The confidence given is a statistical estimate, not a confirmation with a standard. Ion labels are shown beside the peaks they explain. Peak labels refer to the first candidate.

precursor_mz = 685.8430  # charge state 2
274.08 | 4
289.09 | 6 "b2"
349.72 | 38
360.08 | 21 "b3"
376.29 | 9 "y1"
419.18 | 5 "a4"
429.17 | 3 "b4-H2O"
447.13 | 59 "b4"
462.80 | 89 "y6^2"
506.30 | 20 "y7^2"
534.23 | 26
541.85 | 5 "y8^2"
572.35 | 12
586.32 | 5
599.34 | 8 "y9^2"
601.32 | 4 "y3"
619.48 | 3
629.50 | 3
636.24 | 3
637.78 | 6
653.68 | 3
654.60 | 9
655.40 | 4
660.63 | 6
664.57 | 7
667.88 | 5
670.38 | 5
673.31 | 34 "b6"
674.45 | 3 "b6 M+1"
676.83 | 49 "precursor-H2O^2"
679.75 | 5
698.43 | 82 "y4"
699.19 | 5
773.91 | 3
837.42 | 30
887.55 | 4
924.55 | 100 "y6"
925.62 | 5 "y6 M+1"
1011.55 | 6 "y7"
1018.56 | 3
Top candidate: [Acetyl]-MDASPEPPQK[TMT6plex]
Posterior probability: 99%
Mods: acetylation on the N-terminus and a TMT 6/10/11-plex tag on K10; Formula: C56[13C]4H96N13[15N]O20S; Theoretical neutral mass: 1369.6751 Da; Bond coverage: 7 of 9; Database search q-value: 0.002; Neutral mass: 1369.671 Da

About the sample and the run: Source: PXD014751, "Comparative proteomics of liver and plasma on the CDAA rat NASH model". Sample: Rattus norvegicus. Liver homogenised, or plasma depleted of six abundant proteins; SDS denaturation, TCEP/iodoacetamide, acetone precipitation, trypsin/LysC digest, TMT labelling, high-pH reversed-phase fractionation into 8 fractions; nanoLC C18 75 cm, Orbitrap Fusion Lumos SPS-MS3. Sample conditions: strain: Han Wistar (RjHan:WI); time: 12 weeks on diet; diet: CDAA and CSAA animals mixed in one TMT plex. Protein digestion was performed with trypsin. These are CID spectra acquired on Orbitrap Fusion Lumos. Fragment masses are of low resolution, good to about 0.5 m/z.